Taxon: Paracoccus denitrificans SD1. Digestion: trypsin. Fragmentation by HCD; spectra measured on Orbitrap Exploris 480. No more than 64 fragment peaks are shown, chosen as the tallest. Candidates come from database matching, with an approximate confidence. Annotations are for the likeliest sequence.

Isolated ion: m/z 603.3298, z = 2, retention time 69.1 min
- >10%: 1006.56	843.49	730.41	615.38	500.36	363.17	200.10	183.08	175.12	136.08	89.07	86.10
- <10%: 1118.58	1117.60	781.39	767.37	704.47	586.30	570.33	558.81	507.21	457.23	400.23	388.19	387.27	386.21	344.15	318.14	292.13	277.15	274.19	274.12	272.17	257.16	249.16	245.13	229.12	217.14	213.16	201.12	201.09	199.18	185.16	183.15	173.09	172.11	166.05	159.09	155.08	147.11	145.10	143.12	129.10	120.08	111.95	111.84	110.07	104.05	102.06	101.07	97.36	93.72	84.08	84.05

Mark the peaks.
175.12 (y1 +R) | 274.19 (y2 +V) | 387.27 (y3 +L) | 500.36 (y4 +L) | 615.38 (y5 +D) | 730.41 (y6 +D) | 843.49 (y7 +L) | 1006.56 (y8 +Y) | 200.10 (b2 +AQ) | 363.17 (b3 +Y) | 257.16 (y2-NH3) | 1117.60 (y9-NH3) | 558.81 (y9-H2O++) | 183.08 (b2-NH3) | 172.11 (a2) | 185.16 (internal LV-CO) | 201.12 (internal LD-CO) | 213.16 (internal LV) | 229.12 (internal LD) | 249.16 (internal YL-CO) | 277.15 (internal YL) | 292.13 (internal QY) | 344.15 (internal LDD) | 507.21 (internal YLDD) | 84.05 (immonium Q-NH3) | 86.10 (immonium L/I) | 101.07 (immonium Q) | 136.08 (immonium Y)

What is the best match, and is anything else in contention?
#1 AQYLDDLLVR (99%)

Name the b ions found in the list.
b2 and b3.

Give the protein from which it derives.
Uncharacterized protein (Pden_3128, A1B6R5), residues 255 to 264.

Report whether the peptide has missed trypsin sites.
Missed sites: 0.